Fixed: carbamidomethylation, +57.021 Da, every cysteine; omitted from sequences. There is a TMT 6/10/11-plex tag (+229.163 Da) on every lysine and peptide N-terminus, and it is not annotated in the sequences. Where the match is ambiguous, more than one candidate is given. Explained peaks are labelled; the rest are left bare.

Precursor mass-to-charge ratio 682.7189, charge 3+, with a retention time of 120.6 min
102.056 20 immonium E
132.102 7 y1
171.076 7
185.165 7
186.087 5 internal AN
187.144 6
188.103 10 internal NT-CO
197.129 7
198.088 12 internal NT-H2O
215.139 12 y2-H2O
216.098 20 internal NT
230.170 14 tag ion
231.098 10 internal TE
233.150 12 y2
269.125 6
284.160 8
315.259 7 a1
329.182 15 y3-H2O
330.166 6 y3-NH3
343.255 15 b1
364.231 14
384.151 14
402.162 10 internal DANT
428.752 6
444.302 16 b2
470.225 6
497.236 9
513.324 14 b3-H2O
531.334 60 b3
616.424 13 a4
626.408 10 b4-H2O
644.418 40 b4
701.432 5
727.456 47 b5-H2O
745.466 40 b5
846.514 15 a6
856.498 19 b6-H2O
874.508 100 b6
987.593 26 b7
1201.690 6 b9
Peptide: ITSITELVDANTLVNTL - high
Mods: only the fixed ones
Calculated monoisotopic mass: 2045.1459 Da
Precursor mass error: -5.4 ppm
From protein: Fatty acid binding protein 1-B.1 (fabp1b.1, Q4VBT1)
Organism: Danio rerio
Precursor neutral mass: 2045.135 Da
Specificity: one end was not made by the enzyme

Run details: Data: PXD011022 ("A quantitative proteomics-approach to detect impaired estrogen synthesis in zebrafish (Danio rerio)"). Sampled organism(s): Danio rerio. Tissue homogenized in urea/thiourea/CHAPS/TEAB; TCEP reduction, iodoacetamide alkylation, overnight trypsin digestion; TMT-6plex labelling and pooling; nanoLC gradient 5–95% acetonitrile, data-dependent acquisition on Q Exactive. Experimental condition: material: liver; time: 21 days exposure. The peptides come from proteins digested with trypsin. MS used: Q Exactive.